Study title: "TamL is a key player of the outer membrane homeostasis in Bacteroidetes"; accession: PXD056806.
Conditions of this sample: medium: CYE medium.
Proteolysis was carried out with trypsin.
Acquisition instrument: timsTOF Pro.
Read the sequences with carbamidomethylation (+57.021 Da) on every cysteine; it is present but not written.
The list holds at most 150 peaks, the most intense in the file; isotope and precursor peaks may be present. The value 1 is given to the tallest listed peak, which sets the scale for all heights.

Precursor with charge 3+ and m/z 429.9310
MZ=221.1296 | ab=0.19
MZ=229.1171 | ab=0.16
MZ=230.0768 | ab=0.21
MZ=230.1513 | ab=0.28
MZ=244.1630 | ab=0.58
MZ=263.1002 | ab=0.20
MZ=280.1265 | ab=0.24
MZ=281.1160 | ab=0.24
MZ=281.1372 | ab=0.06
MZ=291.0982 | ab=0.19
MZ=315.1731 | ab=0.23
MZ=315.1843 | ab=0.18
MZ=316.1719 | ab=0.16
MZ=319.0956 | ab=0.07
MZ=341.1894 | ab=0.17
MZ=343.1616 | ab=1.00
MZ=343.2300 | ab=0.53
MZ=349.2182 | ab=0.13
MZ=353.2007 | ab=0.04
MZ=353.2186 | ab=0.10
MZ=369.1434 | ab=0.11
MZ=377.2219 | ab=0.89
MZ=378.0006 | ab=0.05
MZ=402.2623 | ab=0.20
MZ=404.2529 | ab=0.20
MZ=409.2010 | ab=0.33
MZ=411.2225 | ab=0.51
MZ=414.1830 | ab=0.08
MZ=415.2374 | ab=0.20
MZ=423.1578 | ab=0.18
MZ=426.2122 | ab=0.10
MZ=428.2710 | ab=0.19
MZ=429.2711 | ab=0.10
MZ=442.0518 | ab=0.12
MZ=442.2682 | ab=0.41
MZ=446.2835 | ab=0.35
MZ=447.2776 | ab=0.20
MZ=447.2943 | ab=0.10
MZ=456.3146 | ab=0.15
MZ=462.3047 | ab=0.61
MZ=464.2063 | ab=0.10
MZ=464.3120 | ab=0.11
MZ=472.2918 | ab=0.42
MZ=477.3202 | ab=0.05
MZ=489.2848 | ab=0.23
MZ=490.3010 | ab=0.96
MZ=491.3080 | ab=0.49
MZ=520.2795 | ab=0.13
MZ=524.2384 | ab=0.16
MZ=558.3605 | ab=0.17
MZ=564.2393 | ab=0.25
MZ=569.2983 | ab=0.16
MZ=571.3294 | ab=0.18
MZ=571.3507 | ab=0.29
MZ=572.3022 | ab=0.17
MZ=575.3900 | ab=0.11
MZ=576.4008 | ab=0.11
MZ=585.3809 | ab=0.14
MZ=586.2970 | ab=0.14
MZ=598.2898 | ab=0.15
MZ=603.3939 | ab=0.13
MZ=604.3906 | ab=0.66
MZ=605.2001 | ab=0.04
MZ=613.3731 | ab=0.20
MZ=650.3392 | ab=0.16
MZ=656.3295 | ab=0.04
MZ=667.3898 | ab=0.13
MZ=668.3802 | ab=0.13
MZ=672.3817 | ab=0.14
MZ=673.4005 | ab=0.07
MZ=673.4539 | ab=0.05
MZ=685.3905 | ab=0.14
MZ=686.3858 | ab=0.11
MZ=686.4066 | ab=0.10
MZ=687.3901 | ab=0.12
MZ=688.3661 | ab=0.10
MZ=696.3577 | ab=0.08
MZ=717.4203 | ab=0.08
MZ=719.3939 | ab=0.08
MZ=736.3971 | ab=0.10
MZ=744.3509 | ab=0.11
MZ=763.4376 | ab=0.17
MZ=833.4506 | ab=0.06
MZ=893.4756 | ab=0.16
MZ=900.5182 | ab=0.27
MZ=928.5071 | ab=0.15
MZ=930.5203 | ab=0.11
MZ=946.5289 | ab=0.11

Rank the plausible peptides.
KTFILNDLVPK
Match confidence: fairly high
Close rivals: none close

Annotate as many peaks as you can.
343.1616 int(LND), 490.3010 b4, 377.2219 b3, 462.3047 a4, 244.1630 y2, 343.2300 y3, 491.3080 b4 M+1, 472.2918 b4-H2O, 571.3507 y5, 230.1513 b2, 447.2776 y8-H2O²⁺, 571.3294 b10²⁺, 456.3146 y4, 928.5071 b8-NH3, 585.3809 b5-H2O, 685.3905 y6, 349.2182 a3, 603.3939 b5, 667.3898 y6-H2O, 575.3900 a5, 717.4203 b6

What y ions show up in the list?
y2, y3, y4, y5 and y6.